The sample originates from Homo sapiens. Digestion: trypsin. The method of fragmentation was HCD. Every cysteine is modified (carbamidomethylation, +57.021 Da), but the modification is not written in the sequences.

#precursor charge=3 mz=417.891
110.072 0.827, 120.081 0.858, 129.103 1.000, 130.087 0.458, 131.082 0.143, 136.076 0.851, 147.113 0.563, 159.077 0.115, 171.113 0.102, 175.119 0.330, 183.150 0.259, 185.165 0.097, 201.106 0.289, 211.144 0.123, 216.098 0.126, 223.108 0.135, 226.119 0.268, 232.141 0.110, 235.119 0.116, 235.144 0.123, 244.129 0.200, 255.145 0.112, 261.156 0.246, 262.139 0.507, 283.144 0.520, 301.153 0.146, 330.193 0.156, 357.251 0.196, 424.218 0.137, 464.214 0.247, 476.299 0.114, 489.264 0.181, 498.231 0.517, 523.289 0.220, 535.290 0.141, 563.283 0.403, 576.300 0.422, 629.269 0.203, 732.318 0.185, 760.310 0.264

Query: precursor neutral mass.
The value is 1250.651 Da, the product of (m/z − 1.00728) and 3.

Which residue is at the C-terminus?
Lysine (K).

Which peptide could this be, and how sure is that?
KGN(deam)YVLSAGVDK [firm]

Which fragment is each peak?
147.113 [y1], 262.139 [y2], 489.264 [y5], 576.300 [y6], 301.153 [b3], 464.214 [b4], 563.283 [b5], 129.103 [y1-H2O], 130.087 [y1-NH3], 244.129 [y2-H2O], 201.106 [y4-NH3++], 283.144 [b3-H2O], 535.290 [a5], 216.098 [internal SAG], 136.076 [imm(Y)]